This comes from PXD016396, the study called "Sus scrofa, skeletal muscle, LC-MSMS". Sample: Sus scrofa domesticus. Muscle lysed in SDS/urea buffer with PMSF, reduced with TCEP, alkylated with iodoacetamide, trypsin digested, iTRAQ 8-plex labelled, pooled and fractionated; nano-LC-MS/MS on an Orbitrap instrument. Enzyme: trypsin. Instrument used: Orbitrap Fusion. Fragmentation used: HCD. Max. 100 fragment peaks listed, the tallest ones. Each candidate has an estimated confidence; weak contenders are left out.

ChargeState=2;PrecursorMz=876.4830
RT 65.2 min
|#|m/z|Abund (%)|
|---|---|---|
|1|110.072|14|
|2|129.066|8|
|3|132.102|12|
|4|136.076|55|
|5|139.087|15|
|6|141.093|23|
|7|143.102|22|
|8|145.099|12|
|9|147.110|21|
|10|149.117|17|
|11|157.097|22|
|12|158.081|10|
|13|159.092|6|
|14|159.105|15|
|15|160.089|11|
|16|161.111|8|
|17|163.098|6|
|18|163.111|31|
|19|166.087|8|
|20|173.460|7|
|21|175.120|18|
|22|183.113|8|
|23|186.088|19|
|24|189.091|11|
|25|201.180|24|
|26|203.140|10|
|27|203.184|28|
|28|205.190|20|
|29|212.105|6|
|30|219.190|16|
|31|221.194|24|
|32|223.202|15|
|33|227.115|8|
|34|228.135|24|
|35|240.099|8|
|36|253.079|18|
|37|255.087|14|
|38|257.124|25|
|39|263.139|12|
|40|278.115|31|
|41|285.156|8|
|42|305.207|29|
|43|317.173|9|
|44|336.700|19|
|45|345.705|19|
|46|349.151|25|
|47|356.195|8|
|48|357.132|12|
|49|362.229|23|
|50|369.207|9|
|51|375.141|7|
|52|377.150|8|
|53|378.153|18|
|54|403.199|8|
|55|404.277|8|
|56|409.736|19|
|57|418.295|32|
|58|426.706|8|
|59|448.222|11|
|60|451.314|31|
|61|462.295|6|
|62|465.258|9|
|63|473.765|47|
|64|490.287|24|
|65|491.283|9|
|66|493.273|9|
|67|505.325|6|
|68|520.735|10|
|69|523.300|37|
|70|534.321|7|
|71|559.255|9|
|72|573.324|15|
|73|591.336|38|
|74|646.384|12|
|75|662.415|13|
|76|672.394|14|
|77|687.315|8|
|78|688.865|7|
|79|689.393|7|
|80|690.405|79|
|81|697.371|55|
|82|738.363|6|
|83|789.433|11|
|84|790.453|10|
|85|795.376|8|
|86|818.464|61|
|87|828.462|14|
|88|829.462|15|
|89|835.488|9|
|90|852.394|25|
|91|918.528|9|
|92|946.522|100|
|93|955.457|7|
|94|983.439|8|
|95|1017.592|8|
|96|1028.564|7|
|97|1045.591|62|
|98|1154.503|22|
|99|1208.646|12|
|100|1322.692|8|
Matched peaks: 132.102: y1; 203.140: y2; 362.229: b1; 490.287: b2; 591.336: b3; 690.405: b4; 818.464: b5; 946.522: b6; 1045.591: b7; 1208.646: b8; 1322.692: b9; 573.324: b3-18; 672.394: b4-18; 1028.564: b7-17; 462.295: a2; 662.415: a4; 918.528: a6; 1017.592: a7; 228.135: int. AVG; 285.156: int. NAV; 349.151: int. YNA; 136.076: immonium Y
Best hit: (+304.21)-GQTVQQVYNAVGAL [confident]
Formula: C70[13C]7H126N21[15N]O24
Error: -0.3 ppm
Intensity explained: 34%
Cleavages seen: 11 of 13